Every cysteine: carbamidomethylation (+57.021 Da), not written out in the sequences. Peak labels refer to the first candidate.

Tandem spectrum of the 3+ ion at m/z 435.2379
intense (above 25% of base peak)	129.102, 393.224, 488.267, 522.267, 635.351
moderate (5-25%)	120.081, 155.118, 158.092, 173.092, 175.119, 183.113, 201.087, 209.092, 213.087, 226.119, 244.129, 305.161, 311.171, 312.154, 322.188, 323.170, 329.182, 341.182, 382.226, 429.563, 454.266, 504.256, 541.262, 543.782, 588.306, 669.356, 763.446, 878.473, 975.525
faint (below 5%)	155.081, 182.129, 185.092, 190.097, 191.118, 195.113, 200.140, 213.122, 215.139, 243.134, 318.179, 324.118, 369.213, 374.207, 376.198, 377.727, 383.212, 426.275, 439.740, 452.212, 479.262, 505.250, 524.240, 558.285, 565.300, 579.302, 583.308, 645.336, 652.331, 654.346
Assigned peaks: 175.12 = y1, 322.19 = y2, 393.22 = y3, 522.27 = y4, 635.35 = y5, 318.18 = y5^2, 763.45 = y6, 382.23 = y6^2, 878.47 = y7, 439.74 = y7^2, 975.53 = y8, 488.27 = y8^2, 588.31 = y10^2, 200.14 = b2, 329.18 = b3, 541.26 = b5, 669.36 = b6, 565.30 = b10^2, 158.09 = y1-NH3, 305.16 = y2-NH3, 376.20 = y3-NH3, 504.26 = y4-H2O, 479.26 = y8-H2O^2, 543.78 = y9-H2O^2, 579.30 = y10-H2O^2, 182.13 = b2-H2O, 183.11 = b2-NH3, 311.17 = b3-H2O, 312.15 = b3-NH3, 524.24 = b5-NH3, 652.33 = b6-NH3, 383.21 = b7-NH3^2, 429.56 = precursor-NH3^3, 173.09 = int. AE-CO, 185.09 = int. PD-CO, 201.09 = int. AE, 213.09 = int. PD, 215.14 = int. IE-CO, 243.13 = int. IE, 244.13 = int. DK, 341.18 = int. PDK, 454.27 = int. PDKI, 583.31 = int. PDKIE, 654.35 = int. PDKIEA, 120.08 = imm(F)
Proposed sequence: KAEPDKIEAFR, 0.99
Chemical formula: C58H94N16O18; Precursor error: -1.0 ppm; Intensity explained: 82%; Protein: Phosphoglycerate kinase 2 (PGK2, P07205); Measured neutral mass: 1302.692 Da; Residues the ladder does not order: none

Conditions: The analysed material came from Homo sapiens. The spectra were recorded with HCD fragmentation.